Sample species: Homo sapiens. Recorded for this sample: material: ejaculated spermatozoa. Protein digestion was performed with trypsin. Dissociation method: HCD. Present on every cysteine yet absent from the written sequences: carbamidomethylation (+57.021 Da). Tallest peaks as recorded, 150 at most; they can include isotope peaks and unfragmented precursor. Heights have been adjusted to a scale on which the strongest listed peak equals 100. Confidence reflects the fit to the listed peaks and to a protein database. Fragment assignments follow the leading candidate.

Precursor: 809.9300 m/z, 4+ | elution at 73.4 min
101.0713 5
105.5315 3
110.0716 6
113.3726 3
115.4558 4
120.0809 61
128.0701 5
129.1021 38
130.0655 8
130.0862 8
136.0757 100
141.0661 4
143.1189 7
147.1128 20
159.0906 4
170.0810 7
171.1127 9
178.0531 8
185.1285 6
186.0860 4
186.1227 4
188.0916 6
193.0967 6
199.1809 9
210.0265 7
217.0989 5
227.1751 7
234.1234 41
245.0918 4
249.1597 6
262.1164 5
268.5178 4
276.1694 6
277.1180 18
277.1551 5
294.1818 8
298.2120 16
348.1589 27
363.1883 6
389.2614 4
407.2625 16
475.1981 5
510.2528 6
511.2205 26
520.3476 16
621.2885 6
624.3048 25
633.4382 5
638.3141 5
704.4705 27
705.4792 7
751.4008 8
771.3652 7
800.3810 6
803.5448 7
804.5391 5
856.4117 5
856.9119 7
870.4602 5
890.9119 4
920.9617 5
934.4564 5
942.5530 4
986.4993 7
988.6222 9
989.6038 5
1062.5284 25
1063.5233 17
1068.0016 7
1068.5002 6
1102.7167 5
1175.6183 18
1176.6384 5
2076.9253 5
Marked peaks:
101.07  Imm-Q
110.07  Imm-H
120.08  Imm-F
129.10  y(1)-H2O
130.09  y(1)-NH3
136.08  Imm-Y
143.12  int LG-CO
147.11  y(1)
171.11  int LG
185.13  int AI
186.09  int GQ
199.18  int IL-CO
227.18  int IL
234.12  a(2)
245.09  b(2)-NH3
262.12  b(2)
276.17  y(2)-H2O
277.16  y(2)-NH3
294.18  y(2)
298.21  int AIL
407.26  y(3)
520.35  y(4)
633.44  y(5)
704.47  y(6)
705.48  y(6) iso1
803.54  y(7)
988.62  y(9)
1068.00  b(17)²⁺
1068.50  b(17)²⁺ iso1
Likeliest peptide: NFGSYVTHETKHFIYFYLGQVAILLFK selected as M+1 - 0.90
PTMs: none
Formula: C159H227N35O38
Theoretical neutral mass: 3234.6906 Da
Share of listed intensity explained: 56%